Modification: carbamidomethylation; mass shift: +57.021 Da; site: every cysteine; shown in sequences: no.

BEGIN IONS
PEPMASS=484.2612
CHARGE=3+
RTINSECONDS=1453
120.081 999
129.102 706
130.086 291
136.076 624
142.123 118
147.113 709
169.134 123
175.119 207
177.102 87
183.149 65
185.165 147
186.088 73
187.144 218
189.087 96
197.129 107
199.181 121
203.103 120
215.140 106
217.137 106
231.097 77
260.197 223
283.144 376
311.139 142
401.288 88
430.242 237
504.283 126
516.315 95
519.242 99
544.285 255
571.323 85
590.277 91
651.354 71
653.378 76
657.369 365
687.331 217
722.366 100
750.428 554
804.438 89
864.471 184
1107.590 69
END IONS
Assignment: ITEGSVNPHDILR
Match confidence: 99%
Modifications: none
Calculated monoisotopic mass: 1449.7576 Da
Precursor mass error: +2.9 ppm
Share of listed intensity explained: 20%
Cleavages seen: 8 of 12
Stretches of unproven order: I1-T2, G4-V6
Peak assignments: {"175.119": "y1", "187.144": "a2", "197.129": "b2-H2O", "215.140": "b2", "401.288": "y3", "516.315": "y4", "653.378": "y5", "750.428": "y6", "864.471": "y7", "1107.590": "y10"}
Looks chimeric with: KFEVFNPANEEK/3 at m/z 484.58, with y1 147.113, b4 504.283, y4 519.242, y5 590.277, b5 651.354, y6 687.331

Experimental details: The digesting enzyme was trypsin. Tandem mass spectra were obtained on Q Exactive HF by means of HCD fragmentation.